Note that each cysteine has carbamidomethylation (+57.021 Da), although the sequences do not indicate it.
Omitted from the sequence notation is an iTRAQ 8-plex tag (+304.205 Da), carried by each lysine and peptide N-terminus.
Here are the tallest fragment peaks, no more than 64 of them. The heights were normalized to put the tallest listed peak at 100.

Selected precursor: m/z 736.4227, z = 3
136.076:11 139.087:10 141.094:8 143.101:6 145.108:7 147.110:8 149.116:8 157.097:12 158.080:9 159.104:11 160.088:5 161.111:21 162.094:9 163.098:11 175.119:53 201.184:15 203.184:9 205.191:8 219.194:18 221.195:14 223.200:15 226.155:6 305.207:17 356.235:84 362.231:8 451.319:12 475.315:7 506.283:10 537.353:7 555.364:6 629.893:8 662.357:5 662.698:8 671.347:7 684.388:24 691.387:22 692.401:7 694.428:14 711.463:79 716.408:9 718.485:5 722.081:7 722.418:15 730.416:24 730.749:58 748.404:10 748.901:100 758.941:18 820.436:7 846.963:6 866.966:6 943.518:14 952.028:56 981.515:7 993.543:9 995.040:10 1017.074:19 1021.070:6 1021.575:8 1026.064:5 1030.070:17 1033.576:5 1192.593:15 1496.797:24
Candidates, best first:
1) GLTDEEKDPVALRR (confident, 99%)
Mods: only the fixed ones; Share of listed intensity explained: 51%; Protein: Urea transporter (PHATRDRAFT_20424, B7FZW5); Protein's organism: Phaeodactylum tricornutum; Measured neutral mass: 2206.246 Da; Stretches of unproven order: T3-D4, K7-D8, P9-V10, A11-R13
Marked peaks: b8^2+ 748.901 | y6^2+ 356.235 | y6 711.463 | parent-NH3^3+ 730.749 | y1 175.119 | b8 1496.797 | parent-H2O^3+ 730.416 | b4 691.387 | b13^2+ 1017.074 | y10^2+ 758.941 | y9^2+ 694.428 | b1 362.231 | y8^2+ 629.893 | b2 475.315 | b5 820.436 | y12^2+ 866.966 | b10^2+ 846.963

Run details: The specimen is from Phaeodactylum tricornutum. Experimental condition: material: cells. Digest: trypsin. Instrument | LTQ Orbitrap Velos.